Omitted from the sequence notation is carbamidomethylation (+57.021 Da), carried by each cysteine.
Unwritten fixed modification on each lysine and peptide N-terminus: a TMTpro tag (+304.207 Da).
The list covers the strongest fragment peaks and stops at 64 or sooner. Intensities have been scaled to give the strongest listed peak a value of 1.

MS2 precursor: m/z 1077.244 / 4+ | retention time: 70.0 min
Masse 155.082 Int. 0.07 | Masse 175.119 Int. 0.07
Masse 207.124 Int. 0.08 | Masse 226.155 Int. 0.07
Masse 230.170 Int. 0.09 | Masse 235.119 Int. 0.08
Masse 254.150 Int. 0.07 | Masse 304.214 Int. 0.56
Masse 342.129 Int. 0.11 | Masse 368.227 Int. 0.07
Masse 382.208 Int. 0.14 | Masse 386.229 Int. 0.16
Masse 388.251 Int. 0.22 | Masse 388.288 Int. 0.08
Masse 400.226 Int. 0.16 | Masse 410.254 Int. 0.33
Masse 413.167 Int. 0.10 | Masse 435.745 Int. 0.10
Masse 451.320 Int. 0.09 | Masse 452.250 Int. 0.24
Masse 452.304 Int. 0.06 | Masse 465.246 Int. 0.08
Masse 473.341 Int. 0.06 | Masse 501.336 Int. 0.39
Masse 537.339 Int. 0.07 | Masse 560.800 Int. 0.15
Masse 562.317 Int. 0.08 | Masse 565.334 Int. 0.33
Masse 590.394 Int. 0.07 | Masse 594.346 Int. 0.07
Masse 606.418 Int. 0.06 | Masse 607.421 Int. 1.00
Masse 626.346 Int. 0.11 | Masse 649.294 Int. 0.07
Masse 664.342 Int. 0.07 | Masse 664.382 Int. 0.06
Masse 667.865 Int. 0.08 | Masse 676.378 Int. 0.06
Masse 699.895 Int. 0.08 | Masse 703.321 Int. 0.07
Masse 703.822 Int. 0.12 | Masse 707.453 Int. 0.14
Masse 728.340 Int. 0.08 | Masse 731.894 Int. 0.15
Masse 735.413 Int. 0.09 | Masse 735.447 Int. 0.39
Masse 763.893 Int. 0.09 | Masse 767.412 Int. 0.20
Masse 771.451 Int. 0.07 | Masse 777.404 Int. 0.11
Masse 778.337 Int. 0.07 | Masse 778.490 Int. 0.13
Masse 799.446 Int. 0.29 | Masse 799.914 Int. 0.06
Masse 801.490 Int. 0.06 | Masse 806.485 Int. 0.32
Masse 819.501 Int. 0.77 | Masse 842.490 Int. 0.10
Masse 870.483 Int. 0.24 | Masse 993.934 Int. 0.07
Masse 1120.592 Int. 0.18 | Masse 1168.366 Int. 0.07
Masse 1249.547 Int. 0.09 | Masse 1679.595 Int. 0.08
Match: M[Oxidation]LPHAPGVQM[Oxidation]QAIPEDAVHEDS[Phospho]GDEDGEDPDKR (0.90)
Mods: oxidation on M1, oxidation on M10 and phosphorylation on S22; Share of listed intensity explained: 71%; Backbone bonds with an ion: 11 of 32; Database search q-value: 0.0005; Protein: Histone deacetylase 2 (Hdac2, P70288); Location: 373-405; Protein's organism: Mus musculus; Observed mass: 4304.947 Da; Order taken from the database: P3-H4, P6-V8, M10-Q11, A12-D26, G27-D29, P30-D31
Assignments: y1+ = 175.12, y2+ = 607.42, y2++ = 304.21, y4+ = 819.50, y4++ = 410.25, y7+ = 1120.59, y7++ = 560.80, b1+ = 452.25, b2+ = 565.33, b4+ = 799.45, b4++ = 400.23, b5+ = 870.48, b5++ = 435.75, b8++ = 562.32, b9++ = 626.35, b11++ = 763.89, y2-NH3+ = 590.39, y4-H2O+ = 801.49, y15-H3PO4++ = 993.93, y20-H3PO4++ = 1249.55, b2-CH4SO+ = 501.34, b4-CH4SO+ = 735.45, b5-CH4SO+ = 806.49, a2+ = 537.34, a4+ = 771.45, a5+ = 842.49, internal-PG = 155.08, internal-PH-CO = 207.12, internal-PH = 235.12, internal-PGV = 254.15, internal-PED = 342.13, internal-PGVQ = 382.21, internal-PEDA = 413.17, internal-PEDAVH = 649.29

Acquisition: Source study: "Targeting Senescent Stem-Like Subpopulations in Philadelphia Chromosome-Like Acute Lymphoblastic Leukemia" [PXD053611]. Sample species: Mus musculus. The sample: run type: fraction series; material: leukemia cells from xenograft; health: CRLF2-rearranged Ph-like B-cell acute lymphoblastic leukemia; treatment: ruxolitinib in vivo; extract: TiO2 phosphopeptide enrichment; mixed channels: ruxolitinib 0, 3, 7, 28, 56 days in two xenograft models; fraction: 18. The protease used was trypsin. The mass spectrometer used was Q Exactive HF, with HCD as the fragmentation method.